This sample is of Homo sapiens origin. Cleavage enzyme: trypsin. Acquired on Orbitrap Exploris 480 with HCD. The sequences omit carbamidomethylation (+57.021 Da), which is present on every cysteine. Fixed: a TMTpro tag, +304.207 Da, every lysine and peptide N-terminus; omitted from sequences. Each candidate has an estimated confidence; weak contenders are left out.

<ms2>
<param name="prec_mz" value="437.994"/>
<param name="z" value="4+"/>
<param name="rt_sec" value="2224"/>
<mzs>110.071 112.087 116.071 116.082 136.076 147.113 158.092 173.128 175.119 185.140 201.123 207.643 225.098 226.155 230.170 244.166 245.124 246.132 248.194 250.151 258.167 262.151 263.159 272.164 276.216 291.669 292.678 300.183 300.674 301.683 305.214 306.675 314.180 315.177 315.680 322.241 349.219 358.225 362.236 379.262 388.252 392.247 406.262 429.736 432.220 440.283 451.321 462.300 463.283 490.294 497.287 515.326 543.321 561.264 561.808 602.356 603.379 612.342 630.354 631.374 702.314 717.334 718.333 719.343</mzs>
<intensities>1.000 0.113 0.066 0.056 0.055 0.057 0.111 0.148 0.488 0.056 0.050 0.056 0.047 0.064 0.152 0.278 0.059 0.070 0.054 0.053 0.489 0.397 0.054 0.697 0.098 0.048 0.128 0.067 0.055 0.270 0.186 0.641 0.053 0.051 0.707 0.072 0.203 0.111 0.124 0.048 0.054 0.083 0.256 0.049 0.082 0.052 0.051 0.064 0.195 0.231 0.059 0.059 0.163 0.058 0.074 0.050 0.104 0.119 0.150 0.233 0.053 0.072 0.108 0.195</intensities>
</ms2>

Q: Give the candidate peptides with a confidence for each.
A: GQHEKEAADR
Certainty: firm, 99%
Runners-up: nothing close

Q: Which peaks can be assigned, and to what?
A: imm. H = 110.071, imm. R-NH3 = 112.087, y1-NH3 = 158.092, y1 = 175.119, tag ion = 305.214, b3 2+ = 314.180, b1 = 362.236, y4 = 432.220, a2 = 462.300, b2 = 490.294, y6 2+ = 497.287, y5 = 561.264, y7 2+ = 561.808